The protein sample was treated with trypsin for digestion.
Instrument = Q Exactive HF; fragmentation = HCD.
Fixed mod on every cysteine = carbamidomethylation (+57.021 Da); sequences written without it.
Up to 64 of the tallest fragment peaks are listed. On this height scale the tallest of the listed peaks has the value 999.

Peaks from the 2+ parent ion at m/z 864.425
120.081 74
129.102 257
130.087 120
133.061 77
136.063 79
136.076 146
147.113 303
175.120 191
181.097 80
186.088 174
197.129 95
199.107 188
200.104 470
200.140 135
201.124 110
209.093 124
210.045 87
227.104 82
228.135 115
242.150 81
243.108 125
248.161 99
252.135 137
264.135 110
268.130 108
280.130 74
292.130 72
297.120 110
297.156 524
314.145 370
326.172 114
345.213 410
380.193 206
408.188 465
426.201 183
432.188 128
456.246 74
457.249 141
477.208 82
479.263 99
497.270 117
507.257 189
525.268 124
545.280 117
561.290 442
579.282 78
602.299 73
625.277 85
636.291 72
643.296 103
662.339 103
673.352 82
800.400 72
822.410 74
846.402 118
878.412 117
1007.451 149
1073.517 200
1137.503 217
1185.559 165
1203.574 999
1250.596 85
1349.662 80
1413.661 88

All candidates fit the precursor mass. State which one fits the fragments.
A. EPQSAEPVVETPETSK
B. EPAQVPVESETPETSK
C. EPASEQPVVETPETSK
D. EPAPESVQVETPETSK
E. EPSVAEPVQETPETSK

B. For the b and y ions, the match counts are 4 for A, 10 for B, 4 for C, 4 for D and 4 for E.

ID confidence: 99%
Matched peaks: 129.10 -> y1-18, 130.09 -> y1-17, 147.11 -> y1, 199.11 -> a2, 209.09 -> b2-18, 227.10 -> b2, 280.13 -> b3-18, 297.16 -> internal-PAQ, 326.17 -> internal-PVE, 408.19 -> b4-18, 426.20 -> b4, 497.27 -> a5, 507.26 -> b5-18, 525.27 -> b5, 561.29 -> y5, 602.30 -> y11^2, 643.30 -> internal-PVESET, 662.34 -> y6, 878.41 -> y8, 1007.45 -> y9, 1185.56 -> y11-18, 1203.57 -> y11, 1413.66 -> y13-17